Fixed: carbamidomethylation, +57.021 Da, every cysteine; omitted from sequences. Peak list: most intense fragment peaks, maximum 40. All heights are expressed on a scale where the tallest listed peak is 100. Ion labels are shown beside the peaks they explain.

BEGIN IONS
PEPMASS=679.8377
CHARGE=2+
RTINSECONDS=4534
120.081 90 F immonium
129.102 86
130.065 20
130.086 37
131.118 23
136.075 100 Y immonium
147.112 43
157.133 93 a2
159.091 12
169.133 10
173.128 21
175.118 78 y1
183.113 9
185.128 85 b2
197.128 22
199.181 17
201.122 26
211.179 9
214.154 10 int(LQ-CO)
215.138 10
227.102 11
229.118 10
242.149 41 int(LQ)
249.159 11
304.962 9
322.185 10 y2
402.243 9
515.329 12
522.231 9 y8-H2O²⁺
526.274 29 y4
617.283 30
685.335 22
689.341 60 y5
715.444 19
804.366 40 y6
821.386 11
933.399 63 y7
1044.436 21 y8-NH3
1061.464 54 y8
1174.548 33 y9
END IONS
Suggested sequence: ALLQEDYGFFR (99%)
Chemical formula: C64H91N15O18
Monoisotopic mass: 1357.6667 Da
Precursor mass error: -4.3 ppm
Bond coverage: 8 of 10
Protein's organism: Mus musculus
Measured neutral mass: 1357.661 Da
Order taken from the database: A1-L2, G8-F9

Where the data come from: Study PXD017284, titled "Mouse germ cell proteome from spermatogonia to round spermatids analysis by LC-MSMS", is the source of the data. The specimen is from Mus musculus. Conditions of this sample: material: male germ cells; fraction: fraction 3. The peptides result from digestion with trypsin. Which instrument and fragmentation? Q Exactive HF and HCD.